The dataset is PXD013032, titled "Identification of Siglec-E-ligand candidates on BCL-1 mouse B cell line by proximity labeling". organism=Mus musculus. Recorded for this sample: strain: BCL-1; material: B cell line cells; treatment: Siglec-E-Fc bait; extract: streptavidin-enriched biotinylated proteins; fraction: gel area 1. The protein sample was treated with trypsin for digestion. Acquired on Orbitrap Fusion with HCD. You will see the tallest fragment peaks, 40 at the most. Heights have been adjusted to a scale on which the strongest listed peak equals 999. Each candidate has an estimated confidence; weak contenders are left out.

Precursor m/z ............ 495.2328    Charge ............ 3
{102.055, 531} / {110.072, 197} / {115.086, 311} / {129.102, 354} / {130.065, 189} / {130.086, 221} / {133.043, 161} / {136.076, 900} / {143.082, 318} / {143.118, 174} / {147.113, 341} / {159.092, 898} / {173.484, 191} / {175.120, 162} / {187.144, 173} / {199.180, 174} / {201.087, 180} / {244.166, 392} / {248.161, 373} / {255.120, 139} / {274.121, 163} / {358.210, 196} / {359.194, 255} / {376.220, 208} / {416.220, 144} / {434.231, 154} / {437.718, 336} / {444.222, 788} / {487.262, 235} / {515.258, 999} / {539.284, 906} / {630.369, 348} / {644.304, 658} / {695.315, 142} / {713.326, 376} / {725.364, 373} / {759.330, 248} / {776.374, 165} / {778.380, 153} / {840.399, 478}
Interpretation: SRAEAES[+27.9949]WYQTK (0.90)
Elemental formula: C64H94N18O23; Precursor mass error: +1.8 ppm; Intensity explained: 67%; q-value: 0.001; Neutral mass: 1482.677 Da; Residues the ladder does not order: S1-E4
Peak identities: 515.26 -> b5, 539.28 -> y4, 136.08 -> imm Y, 159.09 -> imm W, 444.22 -> b4, 644.30 -> b6, 102.06 -> imm E, 840.40 -> y6, 725.36 -> y5, 248.16 -> y2, 129.10 -> y1-H2O, 147.11 -> y1, 359.19 -> y3-NH3, 759.33 -> b7, 487.26 -> a5, 130.09 -> y1-NH3, 376.22 -> y3, 358.21 -> y3-H2O, 201.09 -> AE internal